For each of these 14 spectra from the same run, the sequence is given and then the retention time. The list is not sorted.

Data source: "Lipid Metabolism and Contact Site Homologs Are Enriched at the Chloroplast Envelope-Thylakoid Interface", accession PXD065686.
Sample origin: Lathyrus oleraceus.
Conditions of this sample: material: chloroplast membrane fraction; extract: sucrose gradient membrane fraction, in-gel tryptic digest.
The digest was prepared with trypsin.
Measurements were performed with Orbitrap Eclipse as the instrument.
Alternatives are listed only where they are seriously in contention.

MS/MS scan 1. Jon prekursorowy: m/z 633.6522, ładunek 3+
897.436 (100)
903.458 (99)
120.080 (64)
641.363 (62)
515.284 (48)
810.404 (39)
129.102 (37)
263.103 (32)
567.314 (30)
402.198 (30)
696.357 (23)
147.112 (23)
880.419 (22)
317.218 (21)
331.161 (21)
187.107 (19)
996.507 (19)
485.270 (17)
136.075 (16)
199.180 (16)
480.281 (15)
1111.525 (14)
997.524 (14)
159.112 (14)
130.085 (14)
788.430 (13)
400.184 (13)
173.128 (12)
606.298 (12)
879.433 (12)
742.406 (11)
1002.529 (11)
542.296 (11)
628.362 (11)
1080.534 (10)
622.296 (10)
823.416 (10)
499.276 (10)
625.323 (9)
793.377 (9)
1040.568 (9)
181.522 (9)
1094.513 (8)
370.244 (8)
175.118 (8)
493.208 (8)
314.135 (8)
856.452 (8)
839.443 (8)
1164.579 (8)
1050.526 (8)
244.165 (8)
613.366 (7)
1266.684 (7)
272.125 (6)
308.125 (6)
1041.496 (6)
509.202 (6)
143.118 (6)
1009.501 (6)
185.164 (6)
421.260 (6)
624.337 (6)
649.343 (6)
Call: KIQDGVFDVSNESYGIK
Probability: 0.99
Other contenders: none found
Ions assigned:
147.112  y1
317.218  y3
159.112  y3++
480.281  y4
567.314  y5
696.357  y6
810.404  y7
897.436  y8
996.507  y9
1111.525  y10
370.244  b3
485.270  b4
542.296  b5
641.363  b6
788.430  b7
903.458  b8
1002.529  b9
129.102  y1-H2O
130.085  y1-NH3
793.377  y7-NH3
879.433  y8-H2O
880.419  y8-NH3
1094.513  y10-NH3
624.337  b6-NH3
613.366  a6
187.107  internal VS
263.103  internal FD
272.125  internal DGV
308.125  internal SYG
400.184  internal QDGV
120.080  imm F
136.075  imm Y
Eluted at 66.8 min

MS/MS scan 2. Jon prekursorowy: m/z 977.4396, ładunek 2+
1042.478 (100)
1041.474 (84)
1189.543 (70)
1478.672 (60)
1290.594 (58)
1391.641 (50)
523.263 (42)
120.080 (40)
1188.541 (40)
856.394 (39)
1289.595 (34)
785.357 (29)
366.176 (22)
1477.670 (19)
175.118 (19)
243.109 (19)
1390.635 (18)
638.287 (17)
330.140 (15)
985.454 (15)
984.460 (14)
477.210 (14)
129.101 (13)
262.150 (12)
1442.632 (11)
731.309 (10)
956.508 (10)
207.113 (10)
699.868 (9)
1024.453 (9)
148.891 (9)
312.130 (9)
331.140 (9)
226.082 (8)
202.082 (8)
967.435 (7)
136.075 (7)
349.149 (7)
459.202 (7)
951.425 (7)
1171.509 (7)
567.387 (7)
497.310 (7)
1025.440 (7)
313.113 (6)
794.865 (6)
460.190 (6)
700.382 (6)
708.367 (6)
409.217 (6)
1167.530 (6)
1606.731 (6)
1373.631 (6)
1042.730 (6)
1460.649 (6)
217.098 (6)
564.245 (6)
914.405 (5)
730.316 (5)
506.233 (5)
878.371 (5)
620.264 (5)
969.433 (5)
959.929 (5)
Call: FSNQSTTFGQAFDNFSR
Probability: 0.99
Other contenders: none found
Ions assigned:
175.118  y1
262.150  y2
409.217  y3
523.263  y4
638.287  y5
785.357  y6
856.394  y7
984.460  y8
1041.474  y9
1188.541  y10
1289.595  y11
1390.635  y12
1477.670  y13
349.149  b3
477.210  b4
564.245  b5
506.233  y4-NH3
967.435  y8-NH3
1024.453  y9-NH3
1171.509  y10-NH3
1373.631  y12-NH3
1460.649  y13-NH3
794.865  y14-NH3++
217.098  b2-H2O
331.140  b3-H2O
459.202  b4-H2O
460.190  b4-NH3
207.113  a2
202.082  internal SN
243.109  internal NQ
312.130  internal SNQ-H2O
330.140  internal SNQ
120.080  imm F
1042.478  y9 13C
Eluted at 77.8 min

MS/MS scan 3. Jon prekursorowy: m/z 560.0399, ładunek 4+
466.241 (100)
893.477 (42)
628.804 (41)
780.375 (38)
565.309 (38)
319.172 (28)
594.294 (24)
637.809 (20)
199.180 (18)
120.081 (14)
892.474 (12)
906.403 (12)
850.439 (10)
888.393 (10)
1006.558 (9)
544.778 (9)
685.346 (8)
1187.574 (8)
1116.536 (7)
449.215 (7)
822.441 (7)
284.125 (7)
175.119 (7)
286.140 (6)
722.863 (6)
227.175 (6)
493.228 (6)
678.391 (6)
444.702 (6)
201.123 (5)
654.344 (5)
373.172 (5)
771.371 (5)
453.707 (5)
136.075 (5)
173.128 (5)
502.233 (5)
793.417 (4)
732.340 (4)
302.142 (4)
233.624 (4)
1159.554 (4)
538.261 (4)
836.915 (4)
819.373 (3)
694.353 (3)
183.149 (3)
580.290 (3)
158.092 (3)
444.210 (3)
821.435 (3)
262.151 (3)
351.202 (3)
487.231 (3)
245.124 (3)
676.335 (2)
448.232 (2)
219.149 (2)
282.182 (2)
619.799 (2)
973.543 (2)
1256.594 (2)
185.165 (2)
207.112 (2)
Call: DSVVHGHSSPLASLGDLVFGSR
Probability: 0.99
Other contenders: none found
Ions assigned:
175.119  y1
262.151  y2
319.172  y3
466.241  y4
233.624  y4++
565.309  y5
678.391  y6
793.417  y7
850.439  y8
538.261  b5
732.340  b7
819.373  b8
906.403  b9
453.707  b9++
502.233  b10++
1116.536  b11
1187.574  b12
594.294  b12++
637.809  b13++
694.353  b14++
722.863  b15++
780.375  b16++
836.915  b17++
158.092  y1-NH3
245.124  y2-NH3
302.142  y3-NH3
448.232  y4-H2O
449.215  y4-NH3
284.125  b3-H2O
888.393  b9-H2O
444.702  b9-H2O++
493.228  b10-H2O++
1256.594  b13-H2O
628.804  b13-H2O++
685.346  b14-H2O++
771.371  b16-H2O++
173.128  internal SL-CO
201.123  internal SL
282.182  internal PLA
286.140  internal LGD
373.172  internal SLGD
120.081  imm F
Eluted at 93.7 min

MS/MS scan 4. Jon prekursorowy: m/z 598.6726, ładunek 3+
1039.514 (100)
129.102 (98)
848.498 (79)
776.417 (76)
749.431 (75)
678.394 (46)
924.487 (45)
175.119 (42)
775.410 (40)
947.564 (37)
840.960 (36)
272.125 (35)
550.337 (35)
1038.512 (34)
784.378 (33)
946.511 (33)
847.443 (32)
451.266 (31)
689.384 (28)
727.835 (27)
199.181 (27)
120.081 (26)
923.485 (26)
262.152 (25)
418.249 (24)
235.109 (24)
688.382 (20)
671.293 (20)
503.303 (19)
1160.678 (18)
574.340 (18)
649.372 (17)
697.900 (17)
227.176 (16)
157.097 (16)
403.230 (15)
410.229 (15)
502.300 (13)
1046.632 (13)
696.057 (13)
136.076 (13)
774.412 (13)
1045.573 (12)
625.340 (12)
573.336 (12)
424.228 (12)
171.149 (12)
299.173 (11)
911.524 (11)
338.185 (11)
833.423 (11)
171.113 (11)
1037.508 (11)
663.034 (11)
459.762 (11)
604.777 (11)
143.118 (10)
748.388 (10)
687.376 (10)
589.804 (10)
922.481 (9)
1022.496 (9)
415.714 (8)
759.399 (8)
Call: LGQTPHNVVVAQVLYR
Probability: 0.99
Other contenders: none found
Ions assigned:
175.119  y1
338.185  y2
451.266  y3
550.337  y4
678.394  y5
749.431  y6
848.498  y7
947.564  y8
1046.632  y9
1160.678  y10
649.372  y11++
697.900  y12++
840.960  y15++
171.113  b2
299.173  b3
847.443  b8
424.228  b8++
946.511  b9
1045.573  b10
689.384  y12-NH3++
415.714  b8-NH3++
143.118  a2
136.076  imm Y
Eluted at 62.7 min

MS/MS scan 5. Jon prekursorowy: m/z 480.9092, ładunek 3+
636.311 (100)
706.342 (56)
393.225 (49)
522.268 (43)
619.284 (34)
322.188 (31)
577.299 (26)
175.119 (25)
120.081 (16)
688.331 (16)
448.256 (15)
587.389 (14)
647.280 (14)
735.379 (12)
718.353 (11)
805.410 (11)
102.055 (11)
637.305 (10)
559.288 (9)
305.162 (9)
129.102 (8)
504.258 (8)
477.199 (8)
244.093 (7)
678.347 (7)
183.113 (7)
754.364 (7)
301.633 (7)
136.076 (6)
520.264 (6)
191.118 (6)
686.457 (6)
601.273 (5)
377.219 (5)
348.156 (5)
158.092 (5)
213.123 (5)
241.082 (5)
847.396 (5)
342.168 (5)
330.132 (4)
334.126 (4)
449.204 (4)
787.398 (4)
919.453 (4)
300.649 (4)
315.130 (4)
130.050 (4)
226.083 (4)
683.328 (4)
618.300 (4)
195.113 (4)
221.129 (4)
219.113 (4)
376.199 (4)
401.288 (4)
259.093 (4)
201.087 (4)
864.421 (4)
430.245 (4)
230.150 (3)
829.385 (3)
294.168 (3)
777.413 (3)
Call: KTFAEEVNEAFR
Probability: 0.99
Other contenders: none found
Ions assigned:
175.119  y1
322.188  y2
393.225  y3
522.268  y4
636.311  y5
735.379  y6
864.421  y7
230.150  b2
377.219  b3
448.256  b4
577.299  b5
706.342  b6
805.410  b7
919.453  b8
158.092  y1-NH3
305.162  y2-NH3
376.199  y3-NH3
504.258  y4-H2O
618.300  y5-H2O
619.284  y5-NH3
718.353  y6-NH3
847.396  y7-NH3
213.123  b2-NH3
430.245  b4-H2O
559.288  b5-H2O
688.331  b6-H2O
787.398  b7-H2O
678.347  a6
777.413  a7
191.118  internal FA-CO
201.087  internal AE
219.113  internal FA
226.083  internal NE-H2O
241.082  internal EE-H2O
244.093  internal NE
259.093  internal EE
315.130  internal NEA
330.132  internal AEE
348.156  internal FAE
449.204  internal TFAE
477.199  internal FAEE
102.055  imm E
120.081  imm F
Likely interfering peptide: RHPEYAVSVLLR (3+), giving b2 294.168, y3 401.288, b4 520.264, y5 587.389, b5 683.328, y6 686.457, b6 754.364
Eluted at 64.1 min

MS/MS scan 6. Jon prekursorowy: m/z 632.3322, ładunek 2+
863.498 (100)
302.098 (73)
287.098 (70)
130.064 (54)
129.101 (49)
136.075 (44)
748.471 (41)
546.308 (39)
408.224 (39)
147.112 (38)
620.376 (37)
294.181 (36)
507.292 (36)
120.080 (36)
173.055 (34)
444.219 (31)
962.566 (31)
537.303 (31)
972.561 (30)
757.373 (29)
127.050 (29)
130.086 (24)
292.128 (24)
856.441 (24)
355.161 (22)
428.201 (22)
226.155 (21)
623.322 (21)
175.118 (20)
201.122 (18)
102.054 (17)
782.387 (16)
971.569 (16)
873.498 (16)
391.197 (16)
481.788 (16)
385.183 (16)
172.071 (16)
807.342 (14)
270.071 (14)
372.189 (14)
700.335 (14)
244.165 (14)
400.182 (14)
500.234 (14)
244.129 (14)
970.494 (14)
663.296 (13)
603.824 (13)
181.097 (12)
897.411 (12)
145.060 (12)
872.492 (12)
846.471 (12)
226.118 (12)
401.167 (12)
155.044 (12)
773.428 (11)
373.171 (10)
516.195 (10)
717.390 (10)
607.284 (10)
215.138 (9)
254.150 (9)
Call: GDEVDKIVNFK
Probability: 0.99
Other contenders: none found
Ions assigned:
147.112  y1
294.181  y2
408.224  y3
507.292  y4
620.376  y5
748.471  y6
863.498  y7
962.566  y8
481.788  y8++
546.308  y9++
603.824  y10++
173.055  b2
302.098  b3
401.167  b4
516.195  b5
757.373  b7
856.441  b8
129.101  y1-H2O
130.086  y1-NH3
391.197  y3-NH3
846.471  y7-NH3
537.303  y9-H2O++
155.044  b2-H2O
145.060  a2
373.171  a4
623.322  prec-H2O++
244.129  internal DK
102.054  imm E
120.080  imm F
Eluted at 52.4 min

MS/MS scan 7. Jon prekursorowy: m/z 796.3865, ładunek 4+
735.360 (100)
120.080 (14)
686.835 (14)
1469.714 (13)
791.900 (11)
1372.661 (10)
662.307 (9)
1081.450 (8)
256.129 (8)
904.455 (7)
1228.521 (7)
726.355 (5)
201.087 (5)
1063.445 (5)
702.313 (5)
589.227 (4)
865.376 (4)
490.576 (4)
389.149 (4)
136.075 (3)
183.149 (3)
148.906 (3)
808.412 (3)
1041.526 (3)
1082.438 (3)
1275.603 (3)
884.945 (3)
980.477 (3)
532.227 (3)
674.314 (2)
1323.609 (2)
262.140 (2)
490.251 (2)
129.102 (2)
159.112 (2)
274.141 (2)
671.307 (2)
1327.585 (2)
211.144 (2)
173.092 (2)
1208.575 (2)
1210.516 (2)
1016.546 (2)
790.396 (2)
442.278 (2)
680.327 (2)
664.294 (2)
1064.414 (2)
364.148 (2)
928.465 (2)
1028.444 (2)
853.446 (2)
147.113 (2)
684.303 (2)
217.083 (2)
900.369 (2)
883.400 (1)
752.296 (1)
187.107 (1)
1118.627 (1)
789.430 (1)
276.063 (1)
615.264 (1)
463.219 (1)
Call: AEIC(+57.02)DIYSEFVSSVIPPGGEELKGDEVDK
Probability: 0.99
Other contenders: none found
Ions assigned:
147.113  y1
262.140  y2
490.251  y4
790.396  y7
1275.603  y12
1372.661  y13
686.835  y13++
1469.714  y14
735.360  y14++
490.576  y14+++
791.900  y15++
884.945  y17++
928.465  y18++
201.087  b2
589.227  b5
702.313  b6
865.376  b7
1081.450  b9
1228.521  b10
1327.585  b11
129.102  y1-H2O
726.355  y14-H2O++
684.303  b6-H2O
1063.445  b9-H2O
1210.516  b10-H2O
173.092  a2
674.314  a6
159.112  internal VS-CO
183.149  internal IP-CO
187.107  internal VS
211.144  internal IP
217.083  internal SE
256.129  internal VSS-H2O
274.141  internal VSS
276.063  internal C(+57.02)D
364.148  internal SEF
389.149  internal IC(+57.02)D
463.219  internal SEFV
120.080  imm F
136.075  imm Y
Eluted at 111.1 min

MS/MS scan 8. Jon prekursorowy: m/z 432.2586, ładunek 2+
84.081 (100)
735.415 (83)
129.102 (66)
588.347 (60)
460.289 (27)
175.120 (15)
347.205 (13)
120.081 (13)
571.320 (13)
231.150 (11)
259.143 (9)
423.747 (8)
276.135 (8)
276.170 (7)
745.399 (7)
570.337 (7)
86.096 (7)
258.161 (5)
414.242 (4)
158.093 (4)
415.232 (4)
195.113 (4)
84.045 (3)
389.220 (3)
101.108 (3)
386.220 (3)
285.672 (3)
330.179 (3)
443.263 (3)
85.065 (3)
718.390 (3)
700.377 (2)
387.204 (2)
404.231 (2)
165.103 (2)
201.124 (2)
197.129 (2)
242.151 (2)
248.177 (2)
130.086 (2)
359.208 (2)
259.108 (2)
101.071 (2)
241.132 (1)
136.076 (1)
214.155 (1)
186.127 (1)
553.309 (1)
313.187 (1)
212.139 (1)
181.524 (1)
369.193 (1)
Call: KFQLATR
Probability: 0.99
Other contenders: none found
Ions assigned:
175.120  y1
347.205  y3
460.289  y4
735.415  y6
276.170  b2
404.231  b3
588.347  b5
158.093  y1-NH3
330.179  y3-NH3
443.263  y4-NH3
718.390  y6-NH3
359.208  y6-H2O++
258.161  b2-H2O
259.143  b2-NH3
386.220  b3-H2O
387.204  b3-NH3
570.337  b5-H2O
571.320  b5-NH3
285.672  b5-H2O++
101.108  a1
248.177  a2
423.747  prec-NH3++
214.155  internal QL-CO
242.151  internal QL
276.135  internal FQ
313.187  internal QLA
389.220  internal FQL
84.045  imm Q-NH3
84.081  imm K-NH3
86.096  imm L/I
101.071  imm Q
120.081  imm F
Eluted at 17.4 min

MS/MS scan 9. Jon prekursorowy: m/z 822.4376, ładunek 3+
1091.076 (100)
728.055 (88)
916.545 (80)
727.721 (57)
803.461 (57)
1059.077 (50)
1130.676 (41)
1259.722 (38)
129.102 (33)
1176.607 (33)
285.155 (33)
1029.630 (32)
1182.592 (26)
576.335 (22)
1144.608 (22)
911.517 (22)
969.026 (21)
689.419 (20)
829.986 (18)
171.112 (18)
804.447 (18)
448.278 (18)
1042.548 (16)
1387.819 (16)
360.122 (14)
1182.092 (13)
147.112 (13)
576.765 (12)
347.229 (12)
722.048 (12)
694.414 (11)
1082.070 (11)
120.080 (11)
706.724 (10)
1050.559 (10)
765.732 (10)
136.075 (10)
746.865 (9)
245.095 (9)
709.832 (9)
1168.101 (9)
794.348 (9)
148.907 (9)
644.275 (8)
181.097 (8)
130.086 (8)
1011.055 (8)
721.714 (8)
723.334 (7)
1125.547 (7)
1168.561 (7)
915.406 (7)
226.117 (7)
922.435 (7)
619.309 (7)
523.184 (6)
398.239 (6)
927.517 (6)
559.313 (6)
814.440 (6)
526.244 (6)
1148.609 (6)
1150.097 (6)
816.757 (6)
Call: IGNPM(+15.99)DYGTLKETILNIQTSLK
Probability: 0.99
Other contenders: none found
Ions assigned:
147.112  y1
347.229  y3
448.278  y4
576.335  y5
689.419  y6
803.461  y7
916.545  y8
1029.630  y9
1130.676  y10
1259.722  y11
1387.819  y12
694.414  y12++
829.986  y15++
911.517  y16++
969.026  y17++
1042.548  y18++
1091.076  y19++
727.721  y19+++
765.732  y20+++
1176.607  y21++
171.112  b2
285.155  b3
644.275  b6
129.102  y1-H2O
130.086  y1-NH3
559.313  y5-NH3
1059.077  y19-CH4SO++
1082.070  y19-H2O++
1144.608  y21-CH4SO++
1168.101  y21-NH3++
709.832  b13-H2O++
816.757  prec-NH3+++
245.095  internal PM(+15.99)
360.122  internal PM(+15.99)D
523.184  internal PM(+15.99)DY
136.075  imm Y
728.055  y19+++ 13C
Eluted at 94.5 min

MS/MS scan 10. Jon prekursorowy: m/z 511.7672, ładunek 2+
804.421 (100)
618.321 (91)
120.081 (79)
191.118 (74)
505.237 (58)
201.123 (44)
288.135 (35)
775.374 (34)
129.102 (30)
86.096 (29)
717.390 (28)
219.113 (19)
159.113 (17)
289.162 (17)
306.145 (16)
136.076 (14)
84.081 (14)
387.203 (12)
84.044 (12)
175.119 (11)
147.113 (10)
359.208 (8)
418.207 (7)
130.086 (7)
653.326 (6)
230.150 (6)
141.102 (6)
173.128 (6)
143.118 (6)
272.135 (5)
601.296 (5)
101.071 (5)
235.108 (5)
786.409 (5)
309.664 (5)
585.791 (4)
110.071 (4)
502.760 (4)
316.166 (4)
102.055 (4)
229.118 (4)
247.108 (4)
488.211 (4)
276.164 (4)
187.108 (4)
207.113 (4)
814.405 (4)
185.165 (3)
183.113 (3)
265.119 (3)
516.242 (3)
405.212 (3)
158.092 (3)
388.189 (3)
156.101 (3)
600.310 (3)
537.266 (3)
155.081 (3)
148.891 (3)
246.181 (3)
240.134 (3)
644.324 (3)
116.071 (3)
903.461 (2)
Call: AFSVISENR
Probability: 0.99
Other contenders: none found
Ions assigned:
175.119  y1
289.162  y2
418.207  y3
505.237  y4
618.321  y5
309.664  y5++
717.390  y6
804.421  y7
219.113  b2
306.145  b3
405.212  b4
158.092  y1-NH3
272.135  y2-NH3
488.211  y4-NH3
600.310  y5-H2O
601.296  y5-NH3
786.409  y7-H2O
288.135  b3-H2O
387.203  b4-H2O
191.118  a2
502.760  prec-H2O++
159.113  internal SV-CO
173.128  internal IS-CO
183.113  internal IS-H2O
187.108  internal SV
201.123  internal IS
207.113  internal FS-CO
235.108  internal FS
84.044  imm E-H2O
86.096  imm L/I
102.055  imm E
120.081  imm F
Eluted at 38.0 min

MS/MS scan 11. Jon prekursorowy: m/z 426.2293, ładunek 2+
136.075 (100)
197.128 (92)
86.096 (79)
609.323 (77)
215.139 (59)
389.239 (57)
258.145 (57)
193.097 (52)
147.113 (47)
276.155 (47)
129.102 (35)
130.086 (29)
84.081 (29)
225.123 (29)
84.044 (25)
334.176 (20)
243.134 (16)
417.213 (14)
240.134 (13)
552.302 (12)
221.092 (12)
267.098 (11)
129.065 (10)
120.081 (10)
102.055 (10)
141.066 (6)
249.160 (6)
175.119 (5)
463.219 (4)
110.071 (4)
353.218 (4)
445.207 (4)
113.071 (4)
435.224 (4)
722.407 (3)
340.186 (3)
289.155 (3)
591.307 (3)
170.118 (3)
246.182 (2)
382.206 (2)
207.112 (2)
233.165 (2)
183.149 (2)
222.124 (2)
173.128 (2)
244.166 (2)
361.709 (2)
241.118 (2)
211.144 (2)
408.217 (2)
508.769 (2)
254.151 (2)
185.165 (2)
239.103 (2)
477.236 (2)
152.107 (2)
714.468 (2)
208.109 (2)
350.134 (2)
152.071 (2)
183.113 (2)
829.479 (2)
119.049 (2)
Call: ELGYIEK
Probability: 0.99
Other contenders: none found
Ions assigned:
147.113  y1
276.155  y2
389.239  y3
552.302  y4
609.323  y5
722.407  y6
361.709  y6++
243.134  b2
463.219  b4
129.102  y1-H2O
130.086  y1-NH3
258.145  y2-H2O
225.123  b2-H2O
445.207  b4-H2O
102.055  a1
215.139  a2
435.224  a4
193.097  internal GY-CO
221.092  internal GY
334.176  internal LGY
84.044  imm E-H2O
84.081  imm K-NH3
86.096  imm L/I
136.075  imm Y
Eluted at 28.7 min

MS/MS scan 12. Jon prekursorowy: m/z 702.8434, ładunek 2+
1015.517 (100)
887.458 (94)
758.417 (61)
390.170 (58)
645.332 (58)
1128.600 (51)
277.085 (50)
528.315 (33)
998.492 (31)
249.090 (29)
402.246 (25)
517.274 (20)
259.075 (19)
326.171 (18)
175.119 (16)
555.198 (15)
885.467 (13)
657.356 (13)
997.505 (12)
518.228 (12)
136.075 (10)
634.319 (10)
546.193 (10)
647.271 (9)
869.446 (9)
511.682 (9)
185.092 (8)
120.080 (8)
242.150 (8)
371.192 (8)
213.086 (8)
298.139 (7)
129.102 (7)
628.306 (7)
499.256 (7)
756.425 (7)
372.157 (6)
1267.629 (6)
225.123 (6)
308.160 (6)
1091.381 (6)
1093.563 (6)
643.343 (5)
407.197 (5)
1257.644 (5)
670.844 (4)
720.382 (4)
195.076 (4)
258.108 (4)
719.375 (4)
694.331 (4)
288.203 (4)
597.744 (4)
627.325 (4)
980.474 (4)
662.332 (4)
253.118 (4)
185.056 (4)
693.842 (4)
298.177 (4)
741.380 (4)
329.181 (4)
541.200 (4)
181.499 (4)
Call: M(+15.99)ELQEIQDNIR
Probability: 0.99
Other contenders: none found
Ions assigned:
175.119  y1
288.203  y2
402.246  y3
517.274  y4
645.332  y5
758.417  y6
887.458  y7
1015.517  y8
1128.600  y9
1257.644  y10
277.085  b2
390.170  b3
518.228  b4
647.271  b5
627.325  y5-H2O
628.306  y5-NH3
869.446  y7-H2O
997.505  y8-H2O
998.492  y8-NH3
213.086  b2-CH4SO
259.075  b2-H2O
326.171  b3-CH4SO
372.157  b3-H2O
249.090  a2
670.844  prec-CH4SO++
693.842  prec-H2O++
694.331  prec-NH3++
242.150  internal LQ
258.108  internal QE
371.192  internal ELQ
Eluted at 50.6 min

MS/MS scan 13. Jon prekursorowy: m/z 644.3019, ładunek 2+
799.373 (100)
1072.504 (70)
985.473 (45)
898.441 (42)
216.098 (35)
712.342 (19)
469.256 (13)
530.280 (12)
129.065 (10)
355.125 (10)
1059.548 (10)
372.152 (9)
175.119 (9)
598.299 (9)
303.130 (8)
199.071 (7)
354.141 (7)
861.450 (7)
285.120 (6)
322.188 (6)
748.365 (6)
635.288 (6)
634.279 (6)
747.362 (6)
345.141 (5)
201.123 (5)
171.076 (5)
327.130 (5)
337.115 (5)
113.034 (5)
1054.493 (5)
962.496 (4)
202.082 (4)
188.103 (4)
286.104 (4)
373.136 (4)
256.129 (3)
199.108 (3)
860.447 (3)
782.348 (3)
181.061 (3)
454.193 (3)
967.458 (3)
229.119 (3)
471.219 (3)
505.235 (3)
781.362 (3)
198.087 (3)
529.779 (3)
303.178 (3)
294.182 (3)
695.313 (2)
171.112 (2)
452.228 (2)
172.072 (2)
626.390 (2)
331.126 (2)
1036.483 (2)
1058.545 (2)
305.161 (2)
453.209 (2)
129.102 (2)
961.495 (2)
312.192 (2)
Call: TNSSVSNEFFR
Probability: 0.99
Other contenders: none found
Ions assigned:
175.119  y1
322.188  y2
469.256  y3
598.299  y4
712.342  y5
799.373  y6
898.441  y7
985.473  y8
1072.504  y9
216.098  b2
303.130  b3
305.161  y2-NH3
452.228  y3-NH3
695.313  y5-NH3
781.362  y6-H2O
782.348  y6-NH3
967.458  y8-H2O
1054.493  y9-H2O
198.087  b2-H2O
199.071  b2-NH3
285.120  b3-H2O
286.104  b3-NH3
372.152  b4-H2O
373.136  b4-NH3
471.219  b5-H2O
188.103  a2
202.082  internal NS
331.126  internal SNE
Eluted at 48.2 min

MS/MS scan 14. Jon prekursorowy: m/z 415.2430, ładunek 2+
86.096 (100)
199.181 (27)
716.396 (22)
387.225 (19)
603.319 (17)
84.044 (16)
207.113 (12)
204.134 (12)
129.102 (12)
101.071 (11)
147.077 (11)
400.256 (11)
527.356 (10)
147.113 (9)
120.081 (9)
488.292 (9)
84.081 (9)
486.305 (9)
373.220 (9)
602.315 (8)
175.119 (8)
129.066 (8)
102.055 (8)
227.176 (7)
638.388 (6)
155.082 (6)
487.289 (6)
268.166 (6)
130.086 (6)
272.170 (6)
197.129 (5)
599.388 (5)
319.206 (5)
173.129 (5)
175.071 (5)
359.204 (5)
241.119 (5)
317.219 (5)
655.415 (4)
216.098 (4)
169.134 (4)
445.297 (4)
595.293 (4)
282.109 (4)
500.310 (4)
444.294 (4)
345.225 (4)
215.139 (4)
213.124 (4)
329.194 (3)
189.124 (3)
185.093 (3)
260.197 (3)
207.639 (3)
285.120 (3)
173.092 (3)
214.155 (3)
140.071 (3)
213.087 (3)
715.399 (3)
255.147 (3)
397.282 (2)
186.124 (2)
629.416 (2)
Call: SSQIPGLK
Probability: 0.99
Other contenders: none found
Ions assigned:
147.113  y1
260.197  y2
317.219  y3
207.639  y4++
527.356  y5
655.415  y6
175.071  b2
129.102  y1-H2O
130.086  y1-NH3
638.388  y6-NH3
285.120  b3-H2O
147.077  a2
268.166  internal IPG
84.044  imm Q-NH3
84.081  imm K-NH3
86.096  imm L/I
101.071  imm Q
Likely interfering peptide: ILDSPVGK (2+), giving y2 204.134, b2 227.176, y4 400.256, y5 487.289, y6 602.315, y7 715.399
Eluted at 29.4 min